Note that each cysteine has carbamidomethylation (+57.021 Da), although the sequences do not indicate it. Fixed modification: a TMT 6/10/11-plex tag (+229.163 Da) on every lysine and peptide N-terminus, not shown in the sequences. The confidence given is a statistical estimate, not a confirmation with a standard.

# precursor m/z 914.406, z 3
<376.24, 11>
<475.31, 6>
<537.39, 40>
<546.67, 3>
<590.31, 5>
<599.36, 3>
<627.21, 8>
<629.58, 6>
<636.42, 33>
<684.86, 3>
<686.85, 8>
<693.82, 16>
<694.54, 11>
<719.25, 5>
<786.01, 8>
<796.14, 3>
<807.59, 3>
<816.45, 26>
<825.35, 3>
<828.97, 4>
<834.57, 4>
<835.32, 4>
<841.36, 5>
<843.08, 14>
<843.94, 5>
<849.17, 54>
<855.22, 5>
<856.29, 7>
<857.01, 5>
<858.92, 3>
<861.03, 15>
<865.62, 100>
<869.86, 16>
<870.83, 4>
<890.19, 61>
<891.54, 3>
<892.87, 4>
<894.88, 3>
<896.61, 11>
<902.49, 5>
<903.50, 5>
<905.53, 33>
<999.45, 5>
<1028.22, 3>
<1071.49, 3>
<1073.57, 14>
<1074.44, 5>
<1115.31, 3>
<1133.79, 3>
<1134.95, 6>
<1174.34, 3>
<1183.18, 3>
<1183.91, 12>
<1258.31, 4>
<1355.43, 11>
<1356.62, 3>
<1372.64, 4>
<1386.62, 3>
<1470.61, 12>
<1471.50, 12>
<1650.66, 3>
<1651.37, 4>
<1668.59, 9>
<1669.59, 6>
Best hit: QEEGADAS[Phospho]EEDPTPAGEEDVK
Conf.: secure
Could also be: none
Chemical formula: C104[13C]8H176N25[15N]2O50P
Intensity explained: 42%
Cleavages seen: 8 of 20
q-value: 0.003
From protein: Glutamate-rich protein 1 (ERICH1, Q86X53)
Species: Homo sapiens
Order taken from the database: Q1-E10, P12-T13, P14-A15, G16-E17
Fragment matches:
376.24  y1
475.31  y2
537.39  y8^2
590.31  y3
599.36  b3-NH3
627.21  y10-H2O^2
629.58  b10-H3PO4^2
636.42  y10^2
684.86  y11-H2O^2
686.85  b11-H3PO4^2
693.82  y11^2
719.25  y4
786.01  b13-H3PO4^2
841.36  b6-H2O
869.86  b15-H3PO4^2
892.87  y15-H3PO4^2
905.53  y6
1073.57  y8
1074.44  y8 isotope
1355.43  b10
1356.62  b10 isotope
1372.64  b11-H3PO4
1386.62  y11
1470.61  b11
1471.50  b11 isotope
1650.66  b13-H2O
1668.59  b13
1669.59  b13 isotope

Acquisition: The sample was taken from Homo sapiens. Sample conditions: strain: HEK293T; material: cells; extract: phosphopeptide enrichment (Fe-NTA); fraction: 2. Proteins were proteolysed with trypsin. Instrument = Orbitrap Fusion Lumos; fragmentation = CID. Fragment tolerance: 0.5 m/z.